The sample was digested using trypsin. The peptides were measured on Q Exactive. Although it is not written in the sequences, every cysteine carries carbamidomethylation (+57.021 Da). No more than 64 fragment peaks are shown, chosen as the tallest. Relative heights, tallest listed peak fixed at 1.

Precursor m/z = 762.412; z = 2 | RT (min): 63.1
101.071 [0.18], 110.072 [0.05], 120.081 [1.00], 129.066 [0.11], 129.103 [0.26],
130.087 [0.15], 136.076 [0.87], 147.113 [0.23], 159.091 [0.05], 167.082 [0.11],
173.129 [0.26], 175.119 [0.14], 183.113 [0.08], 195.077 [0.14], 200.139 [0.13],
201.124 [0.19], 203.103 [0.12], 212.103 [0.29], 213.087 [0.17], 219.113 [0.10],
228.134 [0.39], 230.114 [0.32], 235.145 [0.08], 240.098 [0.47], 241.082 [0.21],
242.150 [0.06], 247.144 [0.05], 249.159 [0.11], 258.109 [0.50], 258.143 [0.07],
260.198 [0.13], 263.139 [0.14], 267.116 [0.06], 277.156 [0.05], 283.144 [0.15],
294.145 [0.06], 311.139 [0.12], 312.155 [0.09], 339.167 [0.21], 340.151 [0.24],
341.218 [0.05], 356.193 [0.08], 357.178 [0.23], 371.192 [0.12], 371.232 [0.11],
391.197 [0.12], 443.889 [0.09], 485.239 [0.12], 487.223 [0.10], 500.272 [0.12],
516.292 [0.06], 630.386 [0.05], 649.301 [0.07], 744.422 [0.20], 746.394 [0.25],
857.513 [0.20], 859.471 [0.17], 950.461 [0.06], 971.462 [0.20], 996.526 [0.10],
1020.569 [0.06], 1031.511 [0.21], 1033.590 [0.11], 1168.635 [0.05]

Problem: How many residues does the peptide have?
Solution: Length: 12 residues.

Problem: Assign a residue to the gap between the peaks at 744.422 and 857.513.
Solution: A residue mass of 113.084, that of leucine or isoleucine (L/I), matches the observed gap of 113.091.

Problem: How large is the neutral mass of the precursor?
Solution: (m/z − 1.00728) × 2 = 1522.809 Da.

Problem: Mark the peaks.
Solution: 101.07 (a1), 120.08 (imm F), 129.10 (y1-H2O), 130.09 (y1-NH3), 136.08 (imm Y), 147.11 (y1), 200.14 (int. IN-CO), 228.13 (int. IN), 230.11 (a2), 240.10 (b2-H2O), 241.08 (b2-NH3), 242.15 (int. LQ), 247.14 (int. VF), 249.16 (int. YI-CO), 258.11 (b2), 260.20 (y2), 277.16 (int. YI), 283.14 (int. FY-CO), 311.14 (int. FY), 339.17 (b3-H2O), 340.15 (b3-NH3), 341.22 (int. INL), 356.19 (int. NLQ), 357.18 (b3), 371.19 (int. LQE), 371.23 (y3-H2O), 391.20 (int. YIN), 485.24 (int. NLQE), 487.22 (b4-NH3), 500.27 (y4-NH3), 630.39 (y5), 649.30 (b5-H2O), 744.42 (y6), 857.51 (y7), 1020.57 (y8)

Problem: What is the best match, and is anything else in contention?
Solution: QEVFYINLQEIK (firm, 99%)

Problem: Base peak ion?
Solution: That peak, m/z 120.081, is imm F: the immonium ion of phenylalanine.

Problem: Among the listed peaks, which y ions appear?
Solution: y1, y2, y5, y6, y7 and y8.